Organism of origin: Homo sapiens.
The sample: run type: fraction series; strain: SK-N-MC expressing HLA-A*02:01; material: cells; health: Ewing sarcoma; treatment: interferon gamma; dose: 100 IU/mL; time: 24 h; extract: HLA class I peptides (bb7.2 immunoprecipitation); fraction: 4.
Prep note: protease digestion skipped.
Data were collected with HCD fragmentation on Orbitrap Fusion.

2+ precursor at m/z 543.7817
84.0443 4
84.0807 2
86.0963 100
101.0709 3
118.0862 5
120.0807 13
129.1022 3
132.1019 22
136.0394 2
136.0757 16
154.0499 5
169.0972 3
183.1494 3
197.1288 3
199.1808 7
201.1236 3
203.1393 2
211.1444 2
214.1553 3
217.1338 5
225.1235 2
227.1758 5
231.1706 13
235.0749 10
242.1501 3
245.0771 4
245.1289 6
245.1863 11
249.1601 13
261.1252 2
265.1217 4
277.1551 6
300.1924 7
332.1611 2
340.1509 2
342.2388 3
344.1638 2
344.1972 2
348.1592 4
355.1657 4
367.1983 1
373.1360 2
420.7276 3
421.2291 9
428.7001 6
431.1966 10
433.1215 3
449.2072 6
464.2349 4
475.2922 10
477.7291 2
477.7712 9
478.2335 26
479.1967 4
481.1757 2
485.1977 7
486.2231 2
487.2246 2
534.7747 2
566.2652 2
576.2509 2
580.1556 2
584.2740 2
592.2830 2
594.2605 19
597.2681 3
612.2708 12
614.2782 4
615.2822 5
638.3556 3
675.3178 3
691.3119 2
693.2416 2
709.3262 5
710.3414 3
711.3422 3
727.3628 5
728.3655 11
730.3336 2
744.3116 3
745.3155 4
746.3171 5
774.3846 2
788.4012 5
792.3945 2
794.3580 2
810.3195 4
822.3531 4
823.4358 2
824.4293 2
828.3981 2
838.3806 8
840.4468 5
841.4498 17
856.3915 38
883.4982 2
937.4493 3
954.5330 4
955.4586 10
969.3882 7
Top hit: SM[Oxidation]LTYPFVL - high, 99%
Chemical formula: C52H79N9O14S; Calculated mass: 1085.5467 Da; Matched intensity: 51%; Bond coverage: 7 of 8; From protein: Mitochondrial carrier homolog 2 (MTCH2, Q9Y6C9); Location: 231-239; Organism: Homo sapiens; Observed mass: 1085.549 Da
Ions assigned: imm. L/I = 86.0963, imm. F = 120.0807, y1 = 132.1019, imm. Y = 136.0757, int. PF-CO = 217.1338, y2 = 231.1706, b2 = 235.0749, int. PF = 245.1289, int. M[Oxidation]L = 261.1252, int. PFV = 344.1972, b3 = 348.1592, b4-H2O = 431.1966, b4 = 449.2072, y4 = 475.2922, precursor-H2O²⁺ = 534.7747, a5 = 584.2740, b5-H2O = 594.2605, b5 = 612.2708, y5 = 638.3556, b6-H2O = 691.3119, b6 = 709.3262, b7-CH4SO = 792.3945, a7 = 828.3981, b7-H2O = 838.3806, b7 = 856.3915, b8-H2O = 937.4493, b8 = 955.4586